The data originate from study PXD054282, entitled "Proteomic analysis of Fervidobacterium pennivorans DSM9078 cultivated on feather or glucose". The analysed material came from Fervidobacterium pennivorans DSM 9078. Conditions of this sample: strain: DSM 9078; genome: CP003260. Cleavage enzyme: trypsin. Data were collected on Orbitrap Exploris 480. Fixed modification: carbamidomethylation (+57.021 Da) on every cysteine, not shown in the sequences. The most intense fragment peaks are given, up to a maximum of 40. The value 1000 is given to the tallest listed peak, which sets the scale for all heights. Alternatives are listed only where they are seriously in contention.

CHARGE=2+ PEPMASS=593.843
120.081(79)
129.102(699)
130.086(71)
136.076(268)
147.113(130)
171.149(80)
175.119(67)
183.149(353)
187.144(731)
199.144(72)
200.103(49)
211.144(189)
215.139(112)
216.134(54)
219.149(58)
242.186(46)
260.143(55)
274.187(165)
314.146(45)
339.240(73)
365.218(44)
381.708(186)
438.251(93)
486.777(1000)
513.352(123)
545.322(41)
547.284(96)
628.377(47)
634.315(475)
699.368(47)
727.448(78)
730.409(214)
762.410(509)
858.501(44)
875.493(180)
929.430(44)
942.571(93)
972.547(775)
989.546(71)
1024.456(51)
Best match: TIPLKSSGEVR
ID confidence: high, 99%
Not ruled out: none close
PTMs: none; Elemental formula: C51H91N15O17; Calculated mass: 1185.6717 Da; From protein: Fructose-1,6-bisphosphatase (Ferpe_1596, H9UDR2); Residues the ladder does not order: T1-I2, S7-E9
Peak identities: y1 = 175.119; internal IP-CO = 183.149; a2 = 187.144; internal IP = 211.144; b2 = 215.139; internal KS = 216.134; internal LK = 242.186; y2 = 274.187; internal PLK = 339.240; y7++ = 381.708; y8++ = 438.251; y9++ = 486.777; y5 = 547.284; y6 = 634.315; y7 = 762.410; y8 = 875.493; y9 = 972.547